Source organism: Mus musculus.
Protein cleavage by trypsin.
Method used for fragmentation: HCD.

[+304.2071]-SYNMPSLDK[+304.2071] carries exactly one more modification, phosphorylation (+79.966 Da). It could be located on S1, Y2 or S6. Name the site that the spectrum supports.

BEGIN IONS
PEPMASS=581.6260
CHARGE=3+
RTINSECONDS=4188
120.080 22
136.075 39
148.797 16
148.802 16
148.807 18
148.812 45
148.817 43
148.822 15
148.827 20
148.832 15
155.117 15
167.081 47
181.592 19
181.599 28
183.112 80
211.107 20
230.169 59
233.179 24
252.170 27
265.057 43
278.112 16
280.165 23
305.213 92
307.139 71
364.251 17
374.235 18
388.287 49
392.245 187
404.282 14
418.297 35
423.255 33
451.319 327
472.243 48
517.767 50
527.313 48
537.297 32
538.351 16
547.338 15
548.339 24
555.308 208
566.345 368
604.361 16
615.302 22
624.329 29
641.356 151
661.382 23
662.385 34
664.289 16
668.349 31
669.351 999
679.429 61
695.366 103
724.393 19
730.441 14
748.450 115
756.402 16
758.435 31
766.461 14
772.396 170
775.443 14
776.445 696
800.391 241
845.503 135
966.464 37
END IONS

The site turns out to be S6: [+304.2071]-SYNMPS[+79.9663]LDK[+304.2071]. Supporting ion data: b2 at 555.308, b3 at 669.351 and b4 at 800.391. Fit: S6, not Y2. Agreement with b2 at 555.308, b3 at 669.351 and b4 at 800.391 is found for S6 but not for S1.

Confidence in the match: confident
What each peak is: {"136.08": "Imm-Y", "265.06": "int(PS[+79.9663])", "278.11": "int(YN)", "305.21": "intact tag", "364.25": "a1", "392.25": "b1", "423.26": "y5-H3PO4²⁺", "451.32": "y1", "472.24": "y5²⁺", "527.31": "a2", "537.30": "b2-H2O", "548.34": "y2-H2O", "555.31": "b2", "566.35": "y2", "641.36": "a3", "669.35": "b3", "679.43": "y3", "748.45": "y4-H3PO4", "772.40": "a4", "800.39": "b4", "845.50": "y5-H3PO4", "966.46": "b6-H3PO4"}